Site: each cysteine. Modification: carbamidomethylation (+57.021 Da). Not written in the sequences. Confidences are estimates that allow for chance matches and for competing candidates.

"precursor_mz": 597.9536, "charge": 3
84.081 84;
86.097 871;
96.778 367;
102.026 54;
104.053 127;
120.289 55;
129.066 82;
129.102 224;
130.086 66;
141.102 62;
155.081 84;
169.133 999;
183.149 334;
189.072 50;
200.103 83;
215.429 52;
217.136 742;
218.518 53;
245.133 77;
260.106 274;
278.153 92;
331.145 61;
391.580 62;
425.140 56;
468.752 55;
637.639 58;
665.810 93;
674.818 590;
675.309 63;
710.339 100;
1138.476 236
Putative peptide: IMGAAPITEDEEKEMK [90%]
Modifications: none
Calculated mass: 1790.8430 Da
Precursor mass error: -2.3 ppm
Matched intensity: 61%
Cleavages seen: 5 of 15
Protein: Chorismate synthase (aroC, P31104)
Organism: Bacillus subtilis
Measured neutral mass: 1790.839 Da
Peaks accounted for: K-NH3 immonium at 84.08, L/I immonium at 86.10, M immonium at 104.05, internal GA at 129.07, y1-H2O at 129.10, y1-NH3 at 130.09, internal GAA at 200.10, a2 at 217.14, b2 at 245.13, internal MGA at 260.11, y2 at 278.15, internal MGAA at 331.15, y11-H2O++ at 665.81, y11++ at 674.82, y12++ at 710.34, y9 at 1138.48

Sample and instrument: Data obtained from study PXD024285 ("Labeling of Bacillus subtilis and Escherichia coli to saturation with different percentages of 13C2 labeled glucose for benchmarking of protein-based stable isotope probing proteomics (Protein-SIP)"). The study covers Escherichia coli and Bacillus subtilis subsp. subtilis 6051-HGW. Experimental condition: strain: ATCC 6051; material: cells; medium: Bacillus minimal medium with glucose; treatment: glucose-2-13C labeling; dose: 0% 13C2 glucose (natural abundance). Digestion enzyme: trypsin. Instrument: Q Exactive Plus; fragmentation: HCD.